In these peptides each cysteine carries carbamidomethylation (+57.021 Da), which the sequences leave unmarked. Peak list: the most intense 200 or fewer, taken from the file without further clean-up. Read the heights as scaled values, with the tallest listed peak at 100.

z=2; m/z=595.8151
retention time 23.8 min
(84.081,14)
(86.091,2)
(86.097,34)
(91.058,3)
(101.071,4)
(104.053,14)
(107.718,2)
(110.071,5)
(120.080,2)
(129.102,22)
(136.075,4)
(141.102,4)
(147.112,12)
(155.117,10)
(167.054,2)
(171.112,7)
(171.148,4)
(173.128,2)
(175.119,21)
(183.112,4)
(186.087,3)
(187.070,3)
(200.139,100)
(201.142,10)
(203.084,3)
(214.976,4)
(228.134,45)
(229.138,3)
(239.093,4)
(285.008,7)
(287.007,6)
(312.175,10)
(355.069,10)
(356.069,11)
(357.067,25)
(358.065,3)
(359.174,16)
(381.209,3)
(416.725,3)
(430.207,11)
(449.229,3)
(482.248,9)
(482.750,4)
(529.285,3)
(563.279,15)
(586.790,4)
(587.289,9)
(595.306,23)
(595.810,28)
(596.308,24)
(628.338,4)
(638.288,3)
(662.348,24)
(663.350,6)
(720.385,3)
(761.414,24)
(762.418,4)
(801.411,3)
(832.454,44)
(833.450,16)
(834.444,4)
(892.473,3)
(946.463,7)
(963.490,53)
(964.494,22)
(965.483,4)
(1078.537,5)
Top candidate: NIMAVVNHHR
Certainty: 99%
Elemental formula: C50H83N19O13S
Share of listed intensity explained: 73%
Cleavages seen: 8 of 9
Neutral mass: 1189.616 Da
Order not shown by the fragments: N1-I2
Identified fragments: 200.14 -> a2+; 963.49 -> y8+; 228.13 -> b2+; 832.45 -> y7+; 86.10 -> L/I immonium; 595.81 -> p++; 662.35 -> y5+; 761.41 -> y6+; 596.31 -> p++ M+1; 964.49 -> y8+ M+1; 175.12 -> y1+; 359.17 -> b3+; 833.45 -> y7+ M+1; 563.28 -> y4+; 104.05 -> M immonium; 430.21 -> b4+; 312.18 -> y2+; 201.14 -> a2+ M+1; 587.29 -> p-NH3++; 482.25 -> y8++; 946.46 -> y8-NH3+; 171.11 -> int(AV); 663.35 -> y5+ M+1; 110.07 -> H immonium; 762.42 -> y6+ M+1; 628.34 -> b6+; 482.75 -> y8++ M+1; 449.23 -> y3+; 229.14 -> b2+ M+1; 529.29 -> b5+; 381.21 -> y6++; 416.73 -> y7++; 203.08 -> int(MA)

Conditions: Origin (species): Nasonia vitripennis. Peptides were generated by digestion with trypsin. Instrument of acquisition: Q Exactive HF.